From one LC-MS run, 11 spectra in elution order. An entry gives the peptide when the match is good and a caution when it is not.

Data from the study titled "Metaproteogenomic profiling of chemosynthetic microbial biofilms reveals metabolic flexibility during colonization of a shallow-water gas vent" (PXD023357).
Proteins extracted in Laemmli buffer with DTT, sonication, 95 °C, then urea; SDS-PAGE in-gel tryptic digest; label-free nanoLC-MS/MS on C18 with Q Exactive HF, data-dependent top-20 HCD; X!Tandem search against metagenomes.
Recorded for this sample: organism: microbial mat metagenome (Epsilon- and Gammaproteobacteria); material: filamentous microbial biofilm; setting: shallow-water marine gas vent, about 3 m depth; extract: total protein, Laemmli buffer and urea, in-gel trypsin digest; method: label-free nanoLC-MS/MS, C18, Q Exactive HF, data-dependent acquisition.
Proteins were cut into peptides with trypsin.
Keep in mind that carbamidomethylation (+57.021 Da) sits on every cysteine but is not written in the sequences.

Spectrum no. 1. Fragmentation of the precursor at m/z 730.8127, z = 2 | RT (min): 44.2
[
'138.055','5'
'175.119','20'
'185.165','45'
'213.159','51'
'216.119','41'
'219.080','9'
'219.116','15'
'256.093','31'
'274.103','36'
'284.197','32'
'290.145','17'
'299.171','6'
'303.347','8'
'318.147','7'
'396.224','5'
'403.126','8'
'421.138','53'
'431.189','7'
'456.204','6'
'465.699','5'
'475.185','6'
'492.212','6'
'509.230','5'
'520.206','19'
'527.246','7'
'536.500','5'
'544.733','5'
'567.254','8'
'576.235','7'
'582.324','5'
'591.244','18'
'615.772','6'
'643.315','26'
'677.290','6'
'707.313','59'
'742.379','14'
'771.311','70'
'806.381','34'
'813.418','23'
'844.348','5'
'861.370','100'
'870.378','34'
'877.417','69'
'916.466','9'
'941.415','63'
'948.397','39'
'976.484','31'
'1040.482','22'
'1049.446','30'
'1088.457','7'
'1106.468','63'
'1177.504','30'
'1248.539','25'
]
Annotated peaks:
  175.119 y1 +R
  771.311 y7
  870.378 y8 +V
  941.415 y9 +A
  1040.482 y10 +V
  274.103 b3 +DSA
  421.138 b4 +M(+15.99)
  520.206 b5 +V
  591.244 b6 +A
  256.093 b3-H2O
  403.126 b4-H2O
  456.204 b5-CH4SO
  527.246 b6-CH4SO
  492.212 a5
  318.147 internal AM(+15.99)V
Match: DSAM(+15.99)VAVGM(+31.99)GMTSR (0.20); or DSAM(+15.99)VAVGMGM(+31.99)TSR (0.20)

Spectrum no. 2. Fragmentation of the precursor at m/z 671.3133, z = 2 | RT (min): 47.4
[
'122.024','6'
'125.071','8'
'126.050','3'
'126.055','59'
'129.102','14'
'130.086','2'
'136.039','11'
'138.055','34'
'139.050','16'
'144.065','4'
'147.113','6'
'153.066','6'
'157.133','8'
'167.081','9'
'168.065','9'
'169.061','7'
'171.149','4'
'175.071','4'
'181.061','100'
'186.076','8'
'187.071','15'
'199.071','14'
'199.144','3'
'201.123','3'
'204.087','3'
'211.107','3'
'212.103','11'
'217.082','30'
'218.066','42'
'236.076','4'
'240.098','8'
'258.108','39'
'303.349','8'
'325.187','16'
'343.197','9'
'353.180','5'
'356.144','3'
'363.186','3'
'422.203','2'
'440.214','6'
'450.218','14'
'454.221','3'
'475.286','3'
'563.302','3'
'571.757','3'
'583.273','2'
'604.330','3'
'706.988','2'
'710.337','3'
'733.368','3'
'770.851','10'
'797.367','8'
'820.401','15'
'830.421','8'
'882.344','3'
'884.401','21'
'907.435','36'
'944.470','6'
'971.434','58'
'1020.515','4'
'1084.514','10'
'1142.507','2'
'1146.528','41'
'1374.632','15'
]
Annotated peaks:
  147.113 y1 +K
  710.337 y6
  797.367 y7 +S
  884.401 y8 +S
  971.434 y9 +S
  1084.514 y10 +I
  187.071 b2 +EG
  258.108 b3 +A
  129.102 y1-H2O
  130.086 y1-NH3
  169.061 b2-H2O
  240.098 b3-H2O
  353.180 b4-H2O
  440.214 b5-H2O
Match: EGAISSSM(+31.99)ISAEK (0.90)
Formula: C53H92N14O24S; Calculated mass: 1340.6130 Da; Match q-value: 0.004

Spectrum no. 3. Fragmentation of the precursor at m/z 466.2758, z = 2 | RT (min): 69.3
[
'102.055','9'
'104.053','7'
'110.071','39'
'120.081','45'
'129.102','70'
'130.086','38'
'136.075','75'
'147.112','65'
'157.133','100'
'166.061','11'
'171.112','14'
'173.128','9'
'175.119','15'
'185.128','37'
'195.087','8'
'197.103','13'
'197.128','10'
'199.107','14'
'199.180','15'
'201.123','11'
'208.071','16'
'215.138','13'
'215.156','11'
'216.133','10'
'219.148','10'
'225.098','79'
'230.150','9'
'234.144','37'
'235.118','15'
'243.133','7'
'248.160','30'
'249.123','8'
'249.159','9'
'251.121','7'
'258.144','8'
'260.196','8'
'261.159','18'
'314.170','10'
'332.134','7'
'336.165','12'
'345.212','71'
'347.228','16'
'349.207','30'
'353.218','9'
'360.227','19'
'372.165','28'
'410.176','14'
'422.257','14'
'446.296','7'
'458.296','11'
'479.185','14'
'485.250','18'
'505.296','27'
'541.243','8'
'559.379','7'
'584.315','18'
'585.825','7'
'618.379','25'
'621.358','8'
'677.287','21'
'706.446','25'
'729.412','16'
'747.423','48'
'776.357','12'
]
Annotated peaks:
  147.112 y1 +K
  234.144 y2 +S
  347.228 y3 +I
  446.296 y4 +V
  559.379 y5 +L
  706.446 y6 +F
  422.257 y7++ +H
  225.098 b2 +SH
  372.165 b3 +F
  485.250 b4 +L
  584.315 b5 +V
  349.207 b6++ +I
  129.102 y1-H2O
  130.086 y1-NH3
  216.133 y2-H2O
  215.138 y4-NH3++
  345.212 y6-NH3++
  197.103 a2
  173.128 internal IS-CO
  201.123 internal IS
  261.159 internal FL
  360.227 internal FLV
  110.071 H immonium
  120.081 F immonium
Match: SHFLVISK via the M+1 peak (0.99)
Formula: C44H71N11O11; Calculated mass: 929.5335 Da; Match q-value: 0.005

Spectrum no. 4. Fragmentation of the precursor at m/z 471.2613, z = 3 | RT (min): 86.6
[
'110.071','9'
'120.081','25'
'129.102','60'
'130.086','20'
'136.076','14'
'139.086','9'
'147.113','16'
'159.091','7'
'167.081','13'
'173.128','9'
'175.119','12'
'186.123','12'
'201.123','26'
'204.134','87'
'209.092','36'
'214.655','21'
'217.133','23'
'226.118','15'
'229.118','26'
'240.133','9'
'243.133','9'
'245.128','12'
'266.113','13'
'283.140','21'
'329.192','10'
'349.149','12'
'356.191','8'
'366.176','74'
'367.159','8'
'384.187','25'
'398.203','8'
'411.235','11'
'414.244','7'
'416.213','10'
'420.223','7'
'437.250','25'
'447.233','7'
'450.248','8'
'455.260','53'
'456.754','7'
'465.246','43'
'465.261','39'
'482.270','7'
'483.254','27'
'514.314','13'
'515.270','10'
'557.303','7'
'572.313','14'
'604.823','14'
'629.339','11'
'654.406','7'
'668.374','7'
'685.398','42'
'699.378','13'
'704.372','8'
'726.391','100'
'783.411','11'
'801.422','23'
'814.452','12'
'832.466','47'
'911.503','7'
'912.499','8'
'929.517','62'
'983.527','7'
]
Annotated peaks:
  147.113 y1 +K
  204.134 y2 +G
  416.213 y4 +PD
  572.313 y5 +R
  685.398 y6 +L
  832.466 y7 +F
  929.517 y8 +P
  465.261 y8++
  226.118 b2 +KN(-17.03)
  283.140 b3 +G
  384.187 b4 +T
  483.254 b5 +V
  604.823 b11++
  129.102 y1-H2O
  130.086 y1-NH3
  186.123 y2-H2O
  398.203 y4-H2O
  668.374 y6-NH3
  814.452 y7-H2O
  911.503 y8-H2O
  912.499 y8-NH3
  456.754 y8-NH3++
  209.092 b2-NH3
  266.113 b3-NH3
  366.176 b4-H2O
  367.159 b4-NH3
  465.246 b5-H2O
  356.191 a4
  455.260 a5
  173.128 internal TV-CO
  201.123 internal TV
  217.133 internal PF-CO
  245.128 internal PF
  482.270 internal LRPD
  514.314 internal PFLR
  726.391 internal PFLRPD
  120.081 F immonium
Match: KN(-17.03)GTVPFLRPDGK (0.75)

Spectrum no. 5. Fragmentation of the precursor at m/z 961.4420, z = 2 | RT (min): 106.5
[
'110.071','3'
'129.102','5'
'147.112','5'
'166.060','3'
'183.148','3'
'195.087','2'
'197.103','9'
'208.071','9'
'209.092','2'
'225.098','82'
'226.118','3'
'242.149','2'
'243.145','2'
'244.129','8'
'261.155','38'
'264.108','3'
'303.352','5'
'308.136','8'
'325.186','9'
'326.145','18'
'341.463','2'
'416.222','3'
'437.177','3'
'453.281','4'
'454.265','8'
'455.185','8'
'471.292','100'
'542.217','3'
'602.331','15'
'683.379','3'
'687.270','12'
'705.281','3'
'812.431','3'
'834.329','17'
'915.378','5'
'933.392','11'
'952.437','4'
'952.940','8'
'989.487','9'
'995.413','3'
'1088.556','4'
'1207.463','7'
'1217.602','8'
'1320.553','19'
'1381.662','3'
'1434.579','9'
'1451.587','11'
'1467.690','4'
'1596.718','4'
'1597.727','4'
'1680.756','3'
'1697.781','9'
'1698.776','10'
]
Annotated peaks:
  147.112 y1 +K
  261.155 y2 +N
  471.292 y4 +PI
  602.331 y5 +M
  1217.602 y10
  1467.690 y12 +SY
  1697.781 y14 +TE
  225.098 b2 +SH
  326.145 b3 +T
  455.185 b4 +E
  542.217 b5 +S
  705.281 b6 +Y
  1207.463 b10
  1320.553 b11 +L
  1451.587 b12 +M
  129.102 y1-H2O
  243.145 y2-H2O
  244.129 y2-NH3
  453.281 y4-H2O
  454.265 y4-NH3
  812.431 y7-H2O
  1680.756 y14-NH3
  308.136 b3-H2O
  437.177 b4-H2O
  687.270 b6-H2O
  915.378 b8-NH3
  197.103 a2
  952.437 parent-H2O++
  325.186 internal PIN
  110.071 H immonium
  952.940 parent-H2O++ M+1
  1698.776 y14 M+1
Match: SHTESYQVCS(+27.99)LMPINK (0.90)
Formula: C81H128N22O28S2; Calculated mass: 1920.8710 Da; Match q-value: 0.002

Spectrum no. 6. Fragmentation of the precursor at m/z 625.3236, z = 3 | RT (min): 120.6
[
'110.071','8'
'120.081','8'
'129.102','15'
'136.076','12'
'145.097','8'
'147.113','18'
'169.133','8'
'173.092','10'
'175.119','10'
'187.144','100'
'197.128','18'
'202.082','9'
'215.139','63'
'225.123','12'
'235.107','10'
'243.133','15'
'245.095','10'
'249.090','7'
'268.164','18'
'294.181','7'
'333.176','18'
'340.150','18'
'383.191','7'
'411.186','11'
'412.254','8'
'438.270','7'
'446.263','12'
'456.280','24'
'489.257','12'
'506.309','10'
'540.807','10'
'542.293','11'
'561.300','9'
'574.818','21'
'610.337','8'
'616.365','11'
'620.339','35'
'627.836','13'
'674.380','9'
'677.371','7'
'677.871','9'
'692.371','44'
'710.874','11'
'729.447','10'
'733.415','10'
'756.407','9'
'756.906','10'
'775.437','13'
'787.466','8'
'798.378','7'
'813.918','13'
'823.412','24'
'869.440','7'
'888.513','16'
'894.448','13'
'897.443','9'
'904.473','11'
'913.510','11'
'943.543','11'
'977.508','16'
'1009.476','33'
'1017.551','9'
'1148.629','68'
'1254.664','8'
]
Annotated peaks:
  147.113 y1 +K
  333.176 y3 +GE
  446.263 y4 +L
  616.365 y6 +AV
  729.447 y7 +L
  943.543 y9 +DV
  540.807 y10++ +H
  1254.664 y12 +SS
  627.836 y12++
  129.102 y1-H2O
  110.071 H immonium
Match: MTDGTISSHDVLAVLGEK via the M+1 peak (0.90)
Formula: C79H133N21O29S; Calculated mass: 1871.9299 Da; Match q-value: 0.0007

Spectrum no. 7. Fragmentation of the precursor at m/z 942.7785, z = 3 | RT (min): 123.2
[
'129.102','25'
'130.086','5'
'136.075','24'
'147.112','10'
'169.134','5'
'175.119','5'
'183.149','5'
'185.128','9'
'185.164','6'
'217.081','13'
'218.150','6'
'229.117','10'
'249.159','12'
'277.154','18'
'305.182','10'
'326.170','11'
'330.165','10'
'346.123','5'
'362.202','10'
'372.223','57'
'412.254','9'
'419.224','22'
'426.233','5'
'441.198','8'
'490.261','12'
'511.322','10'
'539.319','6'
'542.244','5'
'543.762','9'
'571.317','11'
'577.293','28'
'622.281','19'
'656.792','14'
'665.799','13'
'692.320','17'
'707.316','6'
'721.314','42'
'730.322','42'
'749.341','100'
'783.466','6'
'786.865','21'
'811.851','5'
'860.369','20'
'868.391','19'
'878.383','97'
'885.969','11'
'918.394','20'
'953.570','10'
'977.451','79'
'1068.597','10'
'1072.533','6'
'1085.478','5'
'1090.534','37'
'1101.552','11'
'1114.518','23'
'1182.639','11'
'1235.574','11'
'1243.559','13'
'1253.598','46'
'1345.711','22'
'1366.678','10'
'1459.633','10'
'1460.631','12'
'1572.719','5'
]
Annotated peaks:
  147.112 y1 +K
  218.150 y2 +A
  305.182 y3 +S
  362.202 y4 +G
  419.224 y5 +G
  490.261 y6 +A
  577.293 y7 +S
  692.320 y8 +D
  749.341 y9 +G
  878.383 y10 +E
  977.451 y11 +V
  1090.534 y12 +L
  1253.598 y13 +Y
  1366.678 y14 +I
  185.128 b2 +LA
  918.394 b8
  1243.559 b11 +PEV
  622.281 b11++
  665.799 b12++ +S
  1459.633 b13 +E
  730.322 b13++
  1572.719 b14 +I
  786.865 b14++
  868.391 b15++ +Y
  129.102 y1-H2O
  130.086 y1-NH3
  860.369 y10-H2O
  1072.533 y12-H2O
  656.792 b12-H2O++
  721.314 b13-H2O++
  217.081 internal SE
  229.117 internal EV
  249.159 internal IY-CO
  277.154 internal IY
  326.170 internal PEV
  330.165 internal SEI
  441.198 internal DPEV
  542.244 internal PEVSE
  136.075 Y immonium
  1460.631 b13 M+1
Match: LADCQSKDPEVSEIYLVEGDSAGGSAK via the M+1 peak (0.98)
Formula: C118H189N31O47S; Calculated mass: 2824.3073 Da; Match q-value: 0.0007

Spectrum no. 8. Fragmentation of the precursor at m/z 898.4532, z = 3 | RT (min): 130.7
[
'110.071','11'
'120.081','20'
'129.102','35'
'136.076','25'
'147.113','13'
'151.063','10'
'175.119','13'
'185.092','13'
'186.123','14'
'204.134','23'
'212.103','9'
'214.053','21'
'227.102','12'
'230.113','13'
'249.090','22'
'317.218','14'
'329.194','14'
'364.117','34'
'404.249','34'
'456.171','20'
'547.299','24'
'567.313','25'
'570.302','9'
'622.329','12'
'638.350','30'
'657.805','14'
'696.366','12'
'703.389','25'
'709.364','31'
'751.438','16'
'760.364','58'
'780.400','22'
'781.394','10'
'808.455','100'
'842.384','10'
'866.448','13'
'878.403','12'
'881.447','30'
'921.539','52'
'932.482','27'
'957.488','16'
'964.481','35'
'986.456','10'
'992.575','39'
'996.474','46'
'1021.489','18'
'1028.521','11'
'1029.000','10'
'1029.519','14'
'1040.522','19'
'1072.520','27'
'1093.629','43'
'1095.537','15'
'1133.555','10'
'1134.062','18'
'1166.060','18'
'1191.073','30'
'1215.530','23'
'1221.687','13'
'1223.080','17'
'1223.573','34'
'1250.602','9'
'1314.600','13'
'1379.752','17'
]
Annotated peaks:
  175.119 y1 +R
  622.329 y5
  709.364 y6 +S
  780.400 y7 +A
  881.447 y8 +T
  996.474 y9 +D
  1095.537 y10 +V
  1029.519 b10-NH3
  1250.602 b24-H2O++
  120.081 F immonium
  136.076 Y immonium
Match: FKEVASSPLSTFSTDVDTASYANVR via the M+1 peak (0.90)
Formula: C118H182N30O42; Calculated mass: 2691.3028 Da; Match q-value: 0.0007

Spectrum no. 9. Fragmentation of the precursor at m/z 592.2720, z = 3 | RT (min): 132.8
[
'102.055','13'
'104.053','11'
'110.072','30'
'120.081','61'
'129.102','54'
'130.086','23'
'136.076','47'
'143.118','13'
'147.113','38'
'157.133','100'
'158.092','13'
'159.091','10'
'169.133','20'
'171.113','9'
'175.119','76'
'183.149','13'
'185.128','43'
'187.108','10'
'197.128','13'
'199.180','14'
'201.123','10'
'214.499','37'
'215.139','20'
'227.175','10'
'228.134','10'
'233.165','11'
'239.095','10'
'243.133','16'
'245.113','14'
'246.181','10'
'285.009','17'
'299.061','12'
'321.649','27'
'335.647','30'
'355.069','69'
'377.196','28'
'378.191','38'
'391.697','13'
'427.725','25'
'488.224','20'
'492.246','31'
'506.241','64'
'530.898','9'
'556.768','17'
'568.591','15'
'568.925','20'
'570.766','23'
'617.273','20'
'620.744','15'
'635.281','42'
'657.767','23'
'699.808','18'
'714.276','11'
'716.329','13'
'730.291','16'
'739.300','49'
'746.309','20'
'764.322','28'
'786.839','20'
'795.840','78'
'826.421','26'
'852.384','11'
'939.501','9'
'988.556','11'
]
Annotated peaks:
  175.119 y1 +R
  377.196 y3 +AM
  506.241 y4 +E
  635.281 y5 +E
  764.322 y6 +E
  657.767 y11++
  739.300 y12++ +Y
  795.840 y13++ +L
  530.898 y13+++
  852.384 y14++ +L
  568.591 y14+++
  185.128 b2 +AL
  158.092 y1-NH3
  488.224 y4-H2O
  617.273 y5-H2O
  746.309 y6-H2O
  620.744 y10-NH3++
  730.291 y12-H2O++
  786.839 y13-H2O++
  157.133 a2
  199.180 internal LL-CO
  227.175 internal LL
  228.134 internal NI
  102.055 E immonium
  104.053 M immonium
  136.076 Y immonium
  568.925 y14+++ M+1
Match: ALLYGNIVEEEEAMR and a calcium ion in place of two protons (+37.947 Da), position not fixed by the fragments (0.90)

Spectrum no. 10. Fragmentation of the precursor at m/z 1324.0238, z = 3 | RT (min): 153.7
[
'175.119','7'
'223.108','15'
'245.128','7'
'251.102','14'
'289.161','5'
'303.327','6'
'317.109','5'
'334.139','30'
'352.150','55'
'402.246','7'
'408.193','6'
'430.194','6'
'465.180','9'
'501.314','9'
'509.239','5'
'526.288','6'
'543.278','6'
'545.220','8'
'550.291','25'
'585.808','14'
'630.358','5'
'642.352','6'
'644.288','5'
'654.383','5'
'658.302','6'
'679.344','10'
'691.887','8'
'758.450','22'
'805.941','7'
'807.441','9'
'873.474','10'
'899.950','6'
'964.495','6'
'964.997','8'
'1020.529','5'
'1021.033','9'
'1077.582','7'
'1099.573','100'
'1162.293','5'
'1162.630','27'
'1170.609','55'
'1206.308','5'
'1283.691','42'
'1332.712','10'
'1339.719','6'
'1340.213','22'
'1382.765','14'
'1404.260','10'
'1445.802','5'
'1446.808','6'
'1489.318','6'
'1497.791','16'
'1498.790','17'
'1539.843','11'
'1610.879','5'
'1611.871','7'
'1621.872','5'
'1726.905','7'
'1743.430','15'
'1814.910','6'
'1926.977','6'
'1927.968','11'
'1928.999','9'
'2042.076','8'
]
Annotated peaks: none
Match: no reliable match

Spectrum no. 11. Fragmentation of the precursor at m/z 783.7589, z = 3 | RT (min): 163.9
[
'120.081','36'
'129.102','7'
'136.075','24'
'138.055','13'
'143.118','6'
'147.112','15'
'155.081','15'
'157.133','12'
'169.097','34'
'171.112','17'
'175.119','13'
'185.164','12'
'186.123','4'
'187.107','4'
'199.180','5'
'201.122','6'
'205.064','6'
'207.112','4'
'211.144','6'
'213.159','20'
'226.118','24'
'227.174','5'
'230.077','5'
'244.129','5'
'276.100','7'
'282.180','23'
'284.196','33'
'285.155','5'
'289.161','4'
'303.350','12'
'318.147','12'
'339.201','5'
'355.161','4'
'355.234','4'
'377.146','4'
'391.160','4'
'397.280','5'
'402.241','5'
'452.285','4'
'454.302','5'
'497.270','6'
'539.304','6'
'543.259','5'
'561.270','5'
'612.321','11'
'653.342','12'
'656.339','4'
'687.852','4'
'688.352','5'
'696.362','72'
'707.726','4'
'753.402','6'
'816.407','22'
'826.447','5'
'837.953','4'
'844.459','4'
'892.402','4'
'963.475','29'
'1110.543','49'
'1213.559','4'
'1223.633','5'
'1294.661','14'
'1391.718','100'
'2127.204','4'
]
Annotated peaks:
  175.119 y1 +R
  289.161 y2 +N
  402.241 y3 +L
  539.304 y4 +H
  653.342 y5 +N
  816.407 y6 +Y
  963.475 y7 +F
  1110.543 y8 +F
  1223.633 y9 +I
  612.321 y9++
  1294.661 y10 +A
  1391.718 y11 +P
  696.362 y11++
  837.953 y14++ +VAI
  244.129 b3 +ATA
  391.160 b4 +M(+15.99)
  561.270 b6 +GL
  844.459 b9 +LVA
  687.852 y11-NH3++
  155.081 b2-H2O
  226.118 b3-H2O
  497.270 b6-CH4SO
  543.259 b6-H2O
  656.339 b7-H2O
  826.447 b9-H2O
  143.118 internal GL-CO
  169.097 internal PA
  171.112 internal GL
  185.164 internal LV-CO
  199.180 internal LL-CO
  205.064 internal M(+15.99)G
  211.144 internal IP
  213.159 internal LV
  227.174 internal LL
  276.100 internal AM(+15.99)G
  282.180 internal AIP
  284.196 internal GLL
  318.147 internal M(+15.99)GL
  377.146 internal TAM(+15.99)G
  397.280 internal LLVA
  120.081 F immonium
  136.075 Y immonium
  688.352 y11-NH3++ M+1
Match: ATAM(+15.99)GLLVAIPAIFFYNHLNR via the M+1 peak (0.50); or ATAM(+15.99)GLIVAIPAIFFYNHLNR via the M+1 peak (0.50)